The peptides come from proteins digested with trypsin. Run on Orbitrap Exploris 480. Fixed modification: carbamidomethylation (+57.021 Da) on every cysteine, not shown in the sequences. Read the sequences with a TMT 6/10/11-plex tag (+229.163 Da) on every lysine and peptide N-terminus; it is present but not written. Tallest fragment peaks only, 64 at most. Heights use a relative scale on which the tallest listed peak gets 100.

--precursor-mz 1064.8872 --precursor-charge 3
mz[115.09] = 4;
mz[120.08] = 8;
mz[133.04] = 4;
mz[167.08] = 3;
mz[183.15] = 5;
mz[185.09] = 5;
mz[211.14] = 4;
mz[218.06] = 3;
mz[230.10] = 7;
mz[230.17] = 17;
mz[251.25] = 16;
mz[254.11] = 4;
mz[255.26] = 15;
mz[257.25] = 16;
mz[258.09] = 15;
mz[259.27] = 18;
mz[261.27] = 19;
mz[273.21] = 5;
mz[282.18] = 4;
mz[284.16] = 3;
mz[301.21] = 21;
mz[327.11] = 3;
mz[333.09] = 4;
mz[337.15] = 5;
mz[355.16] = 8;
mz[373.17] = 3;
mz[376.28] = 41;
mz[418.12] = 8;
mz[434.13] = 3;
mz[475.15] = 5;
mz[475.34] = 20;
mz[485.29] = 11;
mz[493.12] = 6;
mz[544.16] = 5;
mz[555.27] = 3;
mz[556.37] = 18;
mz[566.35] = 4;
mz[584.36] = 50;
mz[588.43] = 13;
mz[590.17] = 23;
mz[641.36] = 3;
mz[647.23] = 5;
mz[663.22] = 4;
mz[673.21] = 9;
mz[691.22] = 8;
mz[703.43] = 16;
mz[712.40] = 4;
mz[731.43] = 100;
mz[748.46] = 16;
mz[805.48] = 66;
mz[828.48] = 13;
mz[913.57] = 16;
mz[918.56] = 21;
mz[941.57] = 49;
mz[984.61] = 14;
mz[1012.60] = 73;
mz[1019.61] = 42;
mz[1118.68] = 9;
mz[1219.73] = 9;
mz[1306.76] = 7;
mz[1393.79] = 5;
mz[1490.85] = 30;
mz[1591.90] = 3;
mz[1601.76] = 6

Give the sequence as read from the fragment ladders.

Taking the precursor at m/z 1064.8872 with its charge of 3+, we get a neutral mass of 3191.640 Da.

y ions read from the C-terminal end; the starting point is water plus a proton (19.018):
y1 376.28: +357.26 = K(+229.16)
y2 475.34: +99.06 = V
y3 588.43: +113.09 = L/I
y4 748.46: +160.03 = C(+57.02)
y5 805.48: +57.02 = G
y6 918.56: +113.08 = L/I
y7 1019.61: +101.05 = T
y8 1118.68: +99.07 = V
y9 1219.73: +101.05 = T
y10 1306.76: +87.03 = S
y11 1393.79: +87.03 = S
y12 1490.85: +97.06 = P
y13 1591.90: +101.05 = T
From: last y ion; to: whole peptide (MH+); difference: 1600.75 = a gap (residues unknown)

Reading from the N-terminal end, the b series starts at a proton (1.007):
b1 301.21: +300.20 = A with the terminal +229.16
b3 485.29: +184.08 = possibly P + S (order not shown)
b4 584.36: +99.07 = V
b5 731.43: +147.07 = F
b6 828.48: +97.05 = P
b7 941.57: +113.09 = L/I
b8 1012.60: +71.03 = A
b ion 1601.76: +589.16 = a gap (residues unknown)

Putting the steps together: A<184.08>VFPLA<589.16>TPSSTVTLGCLVK. This is not a full sequence. Any L could be I.

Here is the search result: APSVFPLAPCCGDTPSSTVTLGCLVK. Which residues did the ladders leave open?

Gap 184.08 -> PS (184.085)
Gap 589.16 -> PC[+57.0215]C[+57.0215]GD (589.162)
Total: 3191.643 Da calculated, 3191.640 Da from the precursor.

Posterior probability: 0.99
What each peak is: 731.43 = b5 | 1012.60 = b8 | 805.48 = y5 | 584.36 = b4 | 941.57 = b7 | 1019.61 = y7 | 376.28 = y1 | 1490.85 = y12 | 590.17 = internal PCCGD | 918.56 = y6 | 301.21 = b1 | 475.34 = y2 | 556.37 = a4 | 230.17 = intact tag | 703.43 = a5 | 913.57 = a7 | 748.46 = y4 | 258.09 = internal PC | 984.61 = a8 | 588.43 = y3 | 828.48 = b6 | 485.29 = b3 | 1118.68 = y8 | 1219.73 = y9 | 120.08 = immonium F | 691.22 = internal PCCGDT | 418.12 = internal PCC | 230.10 = internal PC-28 | 1306.76 = y10 | 1601.76 = b13 | 493.12 = internal CCGD | 273.21 = a1 | 185.09 = internal PS | 1393.79 = y11 | 183.15 = internal PL-28 | 333.09 = internal CGD | 566.35 = b4-18 | 133.04 = immonium C(cam) | 211.14 = internal PL | 282.18 = internal PLA | 284.16 = internal PSV | 373.17 = internal TPSS | 434.13 = internal CGDT | 1591.90 = y13 | 167.08 = internal PS-18 | 218.06 = internal CG | 641.36 = internal PSVFPL